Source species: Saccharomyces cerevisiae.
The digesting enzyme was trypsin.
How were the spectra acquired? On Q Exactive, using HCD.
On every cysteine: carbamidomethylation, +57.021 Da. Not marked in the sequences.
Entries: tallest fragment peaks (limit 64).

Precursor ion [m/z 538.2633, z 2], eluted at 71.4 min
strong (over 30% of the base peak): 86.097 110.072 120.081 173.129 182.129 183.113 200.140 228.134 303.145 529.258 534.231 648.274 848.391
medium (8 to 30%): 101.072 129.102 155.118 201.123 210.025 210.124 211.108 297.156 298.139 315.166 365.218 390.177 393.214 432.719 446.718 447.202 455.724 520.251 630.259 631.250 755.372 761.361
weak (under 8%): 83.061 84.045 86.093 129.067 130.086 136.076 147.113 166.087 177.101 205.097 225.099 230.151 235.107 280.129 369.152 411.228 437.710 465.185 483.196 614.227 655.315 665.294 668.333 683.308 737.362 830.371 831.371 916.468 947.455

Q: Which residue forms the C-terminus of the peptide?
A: Lysine, i.e. K.

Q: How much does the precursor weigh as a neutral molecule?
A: From (m/z − 1.00728) × 2 we get 1074.512 Da.

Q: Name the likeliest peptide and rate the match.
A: QVSAYQHDK (prob. 98%)

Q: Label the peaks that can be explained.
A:
ion	m/z
immonium Q-NH3	84.045
a1	101.072
immonium H	110.072
y1-H2O	129.102
y1-NH3	130.086
immonium Y	136.076
y1	147.113
a2	200.140
b2-H2O	210.124
b2-NH3	211.108
b2	228.134
int(AY)	235.107
b3-H2O	297.156
b3-NH3	298.139
b3	315.166
precursor-H2O^2+	529.258
y6	761.361
y7-NH3	831.371
y7	848.391
y8	947.455

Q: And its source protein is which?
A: Peroxisomal acyl-coenzyme A thioester hydrolase 1 (TES1, P41903), residues 97 to 105.

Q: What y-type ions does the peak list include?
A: y1, y6, y7 and y8.

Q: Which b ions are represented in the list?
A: b2 and b3.

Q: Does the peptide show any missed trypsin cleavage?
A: Count: 0.